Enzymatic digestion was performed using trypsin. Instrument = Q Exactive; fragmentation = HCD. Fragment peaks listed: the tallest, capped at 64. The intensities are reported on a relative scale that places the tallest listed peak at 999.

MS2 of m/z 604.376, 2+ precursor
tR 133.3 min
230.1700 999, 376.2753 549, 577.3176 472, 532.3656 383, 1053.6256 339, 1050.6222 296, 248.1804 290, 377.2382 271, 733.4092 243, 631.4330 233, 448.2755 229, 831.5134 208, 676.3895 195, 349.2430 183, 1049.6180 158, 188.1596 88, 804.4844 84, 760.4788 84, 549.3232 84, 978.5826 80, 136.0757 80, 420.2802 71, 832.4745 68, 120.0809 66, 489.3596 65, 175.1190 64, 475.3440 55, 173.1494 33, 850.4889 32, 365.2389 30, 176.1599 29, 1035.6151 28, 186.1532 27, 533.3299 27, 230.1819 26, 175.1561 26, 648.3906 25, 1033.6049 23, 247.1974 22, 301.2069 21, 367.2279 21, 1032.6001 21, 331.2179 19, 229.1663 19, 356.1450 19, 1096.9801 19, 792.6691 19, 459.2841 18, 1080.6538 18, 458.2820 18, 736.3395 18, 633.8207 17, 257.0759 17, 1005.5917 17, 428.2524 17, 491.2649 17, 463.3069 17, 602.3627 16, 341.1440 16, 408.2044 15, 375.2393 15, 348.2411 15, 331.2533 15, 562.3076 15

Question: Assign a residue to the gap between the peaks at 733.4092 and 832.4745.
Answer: Gap 99.0653: valine (V), residue mass 99.0684.

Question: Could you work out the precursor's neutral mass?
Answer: Mass (neutral) 1206.737 Da, computed as (m/z − 1.00728) × 2.

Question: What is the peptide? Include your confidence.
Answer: [+229.1629]-FAEVGVK[+229.1629] (firm, 99%)

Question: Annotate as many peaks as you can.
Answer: y1 +K[+229.1629] (376.28), y2 +V (475.34), y3 +G (532.37), y4 +V (631.43), y5 +E (760.48), y6 +A (831.51), b1 +[+229.1629]-F (377.24), b2 +A (448.28), b3 +E (577.32), b4 +V (676.39), b5 +G (733.41), b6 +V (832.47), a1 (349.24), a2 (420.28), a3 (549.32), a4 (648.39), a6 (804.48), imm F (120.08), cleaved tag (230.17)

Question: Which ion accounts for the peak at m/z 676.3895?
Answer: m/z 676.3895: b4, the first 4 residues (FAEV), charge 1+.

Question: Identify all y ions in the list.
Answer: y1, y2, y3, y4, y5 and y6.